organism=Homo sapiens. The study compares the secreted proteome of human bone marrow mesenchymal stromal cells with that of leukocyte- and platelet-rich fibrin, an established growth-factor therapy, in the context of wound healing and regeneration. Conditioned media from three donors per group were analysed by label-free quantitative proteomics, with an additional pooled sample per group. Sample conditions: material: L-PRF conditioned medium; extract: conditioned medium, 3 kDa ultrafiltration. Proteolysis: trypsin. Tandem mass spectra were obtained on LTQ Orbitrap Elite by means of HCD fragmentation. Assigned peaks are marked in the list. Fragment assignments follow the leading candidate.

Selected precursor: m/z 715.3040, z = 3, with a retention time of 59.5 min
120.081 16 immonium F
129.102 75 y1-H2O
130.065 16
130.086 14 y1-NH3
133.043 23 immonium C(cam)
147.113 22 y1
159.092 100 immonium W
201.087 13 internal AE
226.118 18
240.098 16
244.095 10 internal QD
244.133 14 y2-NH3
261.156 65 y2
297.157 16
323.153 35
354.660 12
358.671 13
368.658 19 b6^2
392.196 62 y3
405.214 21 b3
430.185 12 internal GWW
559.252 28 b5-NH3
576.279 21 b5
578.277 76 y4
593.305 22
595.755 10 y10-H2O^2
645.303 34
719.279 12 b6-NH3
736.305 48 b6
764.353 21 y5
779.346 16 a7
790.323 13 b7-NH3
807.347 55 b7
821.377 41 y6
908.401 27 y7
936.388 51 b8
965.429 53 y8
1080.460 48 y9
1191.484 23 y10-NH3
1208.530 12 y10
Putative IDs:
1. KFEGNC(cam)AEQDGSGWWMNK (prob. 0.99)
Molecular formula: C92H130N26O30S2 | Explained intensity: 85% | Backbone bonds with an ion: 14 of 17 | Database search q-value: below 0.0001 | Protein's organism: Homo sapiens